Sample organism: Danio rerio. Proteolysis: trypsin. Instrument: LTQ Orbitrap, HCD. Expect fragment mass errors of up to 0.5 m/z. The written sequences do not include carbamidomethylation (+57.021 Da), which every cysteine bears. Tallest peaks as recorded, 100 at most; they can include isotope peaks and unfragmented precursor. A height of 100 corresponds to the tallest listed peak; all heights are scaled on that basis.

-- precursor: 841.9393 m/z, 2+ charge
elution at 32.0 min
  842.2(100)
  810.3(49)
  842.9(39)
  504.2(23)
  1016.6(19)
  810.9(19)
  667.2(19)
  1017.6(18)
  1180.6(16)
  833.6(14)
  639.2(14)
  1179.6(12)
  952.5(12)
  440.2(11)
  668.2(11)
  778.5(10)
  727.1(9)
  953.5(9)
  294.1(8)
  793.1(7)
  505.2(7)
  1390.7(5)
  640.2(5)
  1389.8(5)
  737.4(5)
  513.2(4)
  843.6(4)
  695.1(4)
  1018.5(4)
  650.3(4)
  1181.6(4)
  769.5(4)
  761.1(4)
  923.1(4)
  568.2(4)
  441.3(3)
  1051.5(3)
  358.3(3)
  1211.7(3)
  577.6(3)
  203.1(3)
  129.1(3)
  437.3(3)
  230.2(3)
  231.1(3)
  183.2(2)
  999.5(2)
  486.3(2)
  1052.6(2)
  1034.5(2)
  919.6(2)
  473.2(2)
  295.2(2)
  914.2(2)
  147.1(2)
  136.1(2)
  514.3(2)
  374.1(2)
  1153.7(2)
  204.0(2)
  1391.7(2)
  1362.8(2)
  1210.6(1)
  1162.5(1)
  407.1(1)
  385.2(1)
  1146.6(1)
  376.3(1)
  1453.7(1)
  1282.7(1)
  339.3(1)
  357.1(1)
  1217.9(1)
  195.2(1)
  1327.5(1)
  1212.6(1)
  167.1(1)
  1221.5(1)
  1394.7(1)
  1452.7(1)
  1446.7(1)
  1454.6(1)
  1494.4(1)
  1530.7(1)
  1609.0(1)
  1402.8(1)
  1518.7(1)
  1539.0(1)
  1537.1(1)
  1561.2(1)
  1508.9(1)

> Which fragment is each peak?
129.1,y1-18
147.1,y1
203.1,a2
294.1,y2
374.1,a4
385.2,b4-17
407.1,y3
473.2,b5
486.3,y4-18
504.2,y4
505.2,y4 isotope
513.2,b6-17
514.3,b6-17 isotope
639.2,a7
650.3,b7-17
667.2,b7
668.2,b7 isotope
727.1,y14^2
919.6,y8
999.5,y9-17
1016.6,y9
1034.5,b11-17
1051.5,b11
1052.6,b11 isotope
1153.7,y10
1162.5,b12-17
1179.6,b12
1210.6,y11
1389.8,b14
1390.7,b14 isotope

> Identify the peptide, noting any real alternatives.
VMGNAGHPSSLKPIM[Oxidation]K, probability 0.99